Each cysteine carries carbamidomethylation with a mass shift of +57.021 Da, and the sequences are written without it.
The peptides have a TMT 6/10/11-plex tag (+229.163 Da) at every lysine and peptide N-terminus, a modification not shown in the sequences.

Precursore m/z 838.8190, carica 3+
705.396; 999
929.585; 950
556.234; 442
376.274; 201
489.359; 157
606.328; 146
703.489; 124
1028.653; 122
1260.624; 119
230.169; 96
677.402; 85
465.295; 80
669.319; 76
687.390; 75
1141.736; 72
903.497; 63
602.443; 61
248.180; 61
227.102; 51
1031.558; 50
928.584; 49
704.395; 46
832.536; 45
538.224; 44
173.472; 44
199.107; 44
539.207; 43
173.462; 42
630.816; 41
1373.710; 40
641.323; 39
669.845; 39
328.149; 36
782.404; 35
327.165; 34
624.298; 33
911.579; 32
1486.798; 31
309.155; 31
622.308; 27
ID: SSTTVPTQNDILVPETLLK
Confidence: 99%
Modified residues: only the fixed ones
Molecular formula: C106[13C]8H194N24[15N]2O36
Share of listed intensity explained: 89%
Backbone bonds with an ion: 13 of 18
From protein: 60S ribosomal protein l7-like protein (CTHT_0071220, G0SFL0)
Measured neutral mass: 2513.435 Da
Peaks accounted for: y1 +K 376.27 | y2 +L 489.36 | y3 +L 602.44 | y4 +T 703.49 | y5 +E 832.54 | y6 +P 929.59 | y6++ 465.30 | y7 +V 1028.65 | y8 +L 1141.74 | b4 606.33 | b5 +V 705.40 | b7 +PT 903.50 | b8 +Q 1031.56 | b10 +ND 1260.62 | b11 +I 1373.71 | b12 +L 1486.80 | y6-H2O 911.58 | b5-H2O 687.39 | a5 677.40 | int PT 199.11 | int PE 227.10 | int PTQ-H2O 309.16 | int PTQ 327.17 | int PET 328.15 | int PTQND 556.23 | int PTQNDI 669.32 | cleaved tag 230.17

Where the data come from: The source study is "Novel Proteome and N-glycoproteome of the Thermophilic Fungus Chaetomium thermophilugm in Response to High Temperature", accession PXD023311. Taxon: Thermochaetoides thermophila. Recorded for this sample: strain: CGMCC 3.17990; material: mycelium; medium: CCM medium; time: 3 days growth; temperature: 30, 50 and 55 °C mixed in one TMT set; fraction: 5. The proteins had been digested by trypsin. Instrument: Q Exactive Plus; fragmentation: HCD.